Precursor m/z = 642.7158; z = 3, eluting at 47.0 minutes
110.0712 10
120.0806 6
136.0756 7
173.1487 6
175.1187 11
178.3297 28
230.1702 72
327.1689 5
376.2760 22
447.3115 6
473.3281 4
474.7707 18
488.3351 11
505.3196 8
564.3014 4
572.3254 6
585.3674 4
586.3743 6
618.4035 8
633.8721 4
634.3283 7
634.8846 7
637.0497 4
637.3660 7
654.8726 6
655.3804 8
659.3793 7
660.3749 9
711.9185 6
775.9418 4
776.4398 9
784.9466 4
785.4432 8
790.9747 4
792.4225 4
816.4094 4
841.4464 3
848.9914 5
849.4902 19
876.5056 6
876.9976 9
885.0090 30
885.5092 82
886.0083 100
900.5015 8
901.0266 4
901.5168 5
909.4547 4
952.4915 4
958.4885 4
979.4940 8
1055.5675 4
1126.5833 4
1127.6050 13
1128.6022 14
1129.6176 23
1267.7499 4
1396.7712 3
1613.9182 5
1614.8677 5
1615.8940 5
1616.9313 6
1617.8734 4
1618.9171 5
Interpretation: (ac)-MQK(tmt)YEK(tmt)LEK(tmt)
Conf.: 0.90
Runners-up: none
Modified residues: acetylation on the N-terminus, a TMT 6/10/11-plex tag on K3, a TMT 6/10/11-plex tag on K6 and a TMT 6/10/11-plex tag on K9
Theoretical neutral mass: 1925.1265 Da
Precursor mass error: -0.5 ppm
Matched intensity: 22%
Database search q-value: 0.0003
Protein match: Cyclin-dependent kinase 5 (CDK5, Q00535)
Protein positions: 1-9
Species: Homo sapiens
Precursor neutral mass: 1925.126 Da
Peak identities:
110.0712 10 ?
120.0806 6 ?
136.0756 7 Y immonium
173.1487 6 ?
175.1187 11 ?
178.3297 28 ?
230.1702 72 tag ion
327.1689 5 ?
376.2760 22 y1
447.3115 6 ?
473.3281 4 ?
474.7707 18 ?
488.3351 11 y4(2+)
505.3196 8 y2
564.3014 4 ?
572.3254 6 ?
585.3674 4 ?
586.3743 6 ?
618.4035 8 y3
633.8721 4 ?
634.3283 7 ?
634.8846 7 ?
637.0497 4 prec-NH3(3+)
637.3660 7 ?
654.8726 6 b6(2+)
655.3804 8 b6(2+) 13C
659.3793 7 b3
660.3749 9 ?
711.9185 6 ?
775.9418 4 b8(2+)
776.4398 9 ?
784.9466 4 ?
785.4432 8 ?
790.9747 4 ?
792.4225 4 ?
816.4094 4 ?
841.4464 3 ?
848.9914 5 ?
849.4902 19 ?
876.5056 6 ?
876.9976 9 ?
885.0090 30 ?
885.5092 82 ?
886.0083 100 ?
900.5015 8 ?
901.0266 4 ?
901.5168 5 ?
909.4547 4 ?
952.4915 4 ?
958.4885 4 ?
979.4940 8 ?
1055.5675 4 ?
1126.5833 4 ?
1127.6050 13 ?
1128.6022 14 ?
1129.6176 23 ?
1267.7499 4 ?
1396.7712 3 ?
1613.9182 5 ?
1614.8677 5 ?
1615.8940 5 ?
1616.9313 6 ?
1617.8734 4 ?
1618.9171 5 ?

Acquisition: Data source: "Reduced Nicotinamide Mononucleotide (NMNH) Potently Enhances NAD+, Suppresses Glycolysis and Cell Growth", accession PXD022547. Organism of origin: Homo sapiens. Experimental condition: material: cultured cells. Digestion was done with trypsin. Setup: Orbitrap Fusion Lumos, HCD.